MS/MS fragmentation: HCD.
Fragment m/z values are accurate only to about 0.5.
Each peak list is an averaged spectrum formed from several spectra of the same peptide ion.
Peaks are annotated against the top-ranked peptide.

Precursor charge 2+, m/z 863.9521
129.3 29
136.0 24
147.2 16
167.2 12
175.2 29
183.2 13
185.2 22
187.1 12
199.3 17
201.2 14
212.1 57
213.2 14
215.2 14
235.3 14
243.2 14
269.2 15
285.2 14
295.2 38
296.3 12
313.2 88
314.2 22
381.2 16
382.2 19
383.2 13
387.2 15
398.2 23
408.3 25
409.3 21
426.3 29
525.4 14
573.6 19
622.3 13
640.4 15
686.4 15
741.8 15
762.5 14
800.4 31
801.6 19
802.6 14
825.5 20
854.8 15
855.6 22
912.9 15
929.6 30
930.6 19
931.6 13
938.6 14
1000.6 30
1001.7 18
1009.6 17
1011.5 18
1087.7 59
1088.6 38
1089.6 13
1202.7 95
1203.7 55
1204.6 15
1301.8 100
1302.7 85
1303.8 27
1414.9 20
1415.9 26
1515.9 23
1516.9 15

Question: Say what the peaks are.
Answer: 1301.8 y12 | 1202.7 y11 | 313.2 b3 | 1302.7 y12 iso1 | 1087.7 y10 | 212.1 b2 | 1203.7 y11 iso1 | 295.2 b3-H2O | 1088.6 y10 iso1 | 800.4 y7 | 1000.6 y9 | 929.6 y8 | 426.3 b4 | 175.2 y1 | 408.3 b4-H2O | 398.2 a4 | 1515.9 y14 | 1414.9 y13 | 930.6 y8 iso1 | 801.6 y7 iso1 | 1001.7 y9 iso1 | 387.2 y3 | 1516.9 y14 iso1 | 686.4 y6 | 640.4 b6 | 525.4 b5 | 285.2 a3

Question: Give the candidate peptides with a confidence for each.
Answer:
* PNTIVDSAENLGEVLR	99%

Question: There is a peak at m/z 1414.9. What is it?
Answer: m/z 1414.9 is y13: the last 13 residues (IVDSAENLGEVLR), charge 1+.

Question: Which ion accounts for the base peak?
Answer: At m/z 1301.8 the ion is y12, which denotes the last 12 residues (VDSAENLGEVLR), charge 1+.

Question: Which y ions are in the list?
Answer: y1, y3, y6, y7, y8, y9, y10, y11, y12, y13 and y14.